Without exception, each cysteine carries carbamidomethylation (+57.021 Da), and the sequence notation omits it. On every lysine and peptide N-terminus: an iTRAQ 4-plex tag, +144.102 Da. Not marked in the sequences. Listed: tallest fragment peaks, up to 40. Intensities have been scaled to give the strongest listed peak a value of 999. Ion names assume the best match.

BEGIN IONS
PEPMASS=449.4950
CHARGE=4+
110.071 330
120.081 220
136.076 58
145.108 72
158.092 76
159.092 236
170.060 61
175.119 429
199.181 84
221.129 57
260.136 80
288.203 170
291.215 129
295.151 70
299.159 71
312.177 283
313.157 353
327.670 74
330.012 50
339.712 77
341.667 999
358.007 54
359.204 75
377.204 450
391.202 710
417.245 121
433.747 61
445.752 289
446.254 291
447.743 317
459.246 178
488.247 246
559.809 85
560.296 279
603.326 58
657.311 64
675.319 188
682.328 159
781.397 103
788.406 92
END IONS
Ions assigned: {"175.12": "y1", "312.18": "y2", "459.25": "y3", "560.30": "y4", "675.32": "y5", "788.41": "y6", "260.14": "b1", "359.20": "b2", "488.25": "b3", "313.16": "b4^2", "682.33": "b5", "341.67": "b5^2", "781.40": "b6", "391.20": "b6^2", "447.74": "b7^2", "158.09": "y1-NH3", "295.15": "y2-NH3", "657.31": "y5-H2O", "110.07": "immonium H", "120.08": "immonium F", "145.11": "whole tag"}
Putative peptide: DVEHGVLLLDTFHR 99%
PTMs: only the fixed ones; Theoretical neutral mass: 1793.9546 Da; Mass error: -2.1 ppm; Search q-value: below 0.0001; Protein: Dynein axonemal heavy chain 2 (Dnah2, P0C6F1); Location: 519-532; Measured neutral mass: 1793.951 Da; Order not fixed by the main ion series: none

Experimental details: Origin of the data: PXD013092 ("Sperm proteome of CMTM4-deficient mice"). Sample organism: Mus musculus. Digestion: trypsin. Spectra from Q Exactive.